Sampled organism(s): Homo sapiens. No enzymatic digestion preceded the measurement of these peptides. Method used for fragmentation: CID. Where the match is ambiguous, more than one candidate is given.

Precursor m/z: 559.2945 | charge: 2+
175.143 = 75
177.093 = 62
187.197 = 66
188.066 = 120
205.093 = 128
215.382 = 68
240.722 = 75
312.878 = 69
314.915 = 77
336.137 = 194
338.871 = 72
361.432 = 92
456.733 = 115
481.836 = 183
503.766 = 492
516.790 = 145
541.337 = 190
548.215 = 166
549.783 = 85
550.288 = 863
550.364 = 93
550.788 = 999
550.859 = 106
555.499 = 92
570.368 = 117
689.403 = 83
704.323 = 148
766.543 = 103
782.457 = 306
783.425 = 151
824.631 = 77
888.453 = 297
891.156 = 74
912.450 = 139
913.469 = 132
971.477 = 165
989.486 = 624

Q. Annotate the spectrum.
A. 205.093 y1, 336.137 y2, 548.215 y4, 550.288 precursor-H2O++, 550.788 precursor-NH3++, 570.368 b5, 704.323 y5, 782.457 b7, 888.453 y7, 971.477 y8-H2O, 989.486 y8

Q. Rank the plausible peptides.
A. KTALRPDMW, very high, 99%

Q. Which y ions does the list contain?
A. y1, y2, y4, y5, y7 and y8.

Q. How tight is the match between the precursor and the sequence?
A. The m/z should be 559.2948 in theory, so the error is -0.5 ppm.

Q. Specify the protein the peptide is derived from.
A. Transformation/transcription domain-associated protein (TRRAP, Q9Y4A5), residues 2131 to 2139.